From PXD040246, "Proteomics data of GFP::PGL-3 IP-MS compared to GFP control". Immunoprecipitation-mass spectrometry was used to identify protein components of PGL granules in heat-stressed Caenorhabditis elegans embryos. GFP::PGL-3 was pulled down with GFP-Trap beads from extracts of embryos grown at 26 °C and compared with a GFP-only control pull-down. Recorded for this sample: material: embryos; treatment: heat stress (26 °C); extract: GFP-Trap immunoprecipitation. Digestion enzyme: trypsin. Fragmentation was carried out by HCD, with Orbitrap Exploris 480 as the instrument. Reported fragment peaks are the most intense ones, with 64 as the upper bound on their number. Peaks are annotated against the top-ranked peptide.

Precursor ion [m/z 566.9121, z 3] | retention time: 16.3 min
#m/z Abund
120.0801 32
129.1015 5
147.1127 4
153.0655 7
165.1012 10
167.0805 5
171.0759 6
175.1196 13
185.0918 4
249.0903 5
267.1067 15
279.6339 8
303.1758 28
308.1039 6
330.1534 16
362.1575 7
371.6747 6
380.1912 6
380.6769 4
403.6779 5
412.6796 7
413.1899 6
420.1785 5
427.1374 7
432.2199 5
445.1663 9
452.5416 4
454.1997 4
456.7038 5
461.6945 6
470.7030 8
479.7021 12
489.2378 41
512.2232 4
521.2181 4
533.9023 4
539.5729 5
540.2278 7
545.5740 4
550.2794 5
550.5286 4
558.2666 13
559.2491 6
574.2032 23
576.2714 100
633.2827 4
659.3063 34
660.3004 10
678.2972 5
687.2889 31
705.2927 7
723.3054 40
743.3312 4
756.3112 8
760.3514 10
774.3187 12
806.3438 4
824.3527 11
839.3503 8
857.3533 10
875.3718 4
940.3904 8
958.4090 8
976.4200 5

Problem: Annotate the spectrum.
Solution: 120.0801 [F immonium], 175.1196 [y1], 249.0903 [internal TM(+15.99)], 267.1067 [internal HE], 279.6339 [y5-H2O++], 303.1758 [y2], 308.1039 [b2], 362.1575 [y6++], 380.1912 [internal HEL], 403.6779 [y7-H2O++], 412.6796 [y7++], 427.1374 [internal C(+57.02)HE], 432.2199 [y3], 445.1663 [b3], 454.1997 [y8-H2O++], 479.7021 [b8-H2O++], 489.2378 [y4], 545.5740 [precursor-CH4SO+++], 558.2666 [y5-H2O], 559.2491 [y5-NH3], 574.2032 [b4], 576.2714 [y5], 659.3063 [y6-CH4SO], 687.2889 [b5], 705.2927 [y6-H2O], 723.3054 [y6], 756.3112 [b6-H2O], 760.3514 [y7-CH4SO], 774.3187 [b6], 806.3438 [y7-H2O], 824.3527 [y7], 857.3533 [b7-H2O], 875.3718 [b7], 958.4090 [b8-H2O], 976.4200 [b8]

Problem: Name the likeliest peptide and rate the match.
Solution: FC(+57.02)HELSTTM(+15.99)SGEQR (prob. 99%)

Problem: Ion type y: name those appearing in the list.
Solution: y1, y2, y3, y4, y5, y6 and y7.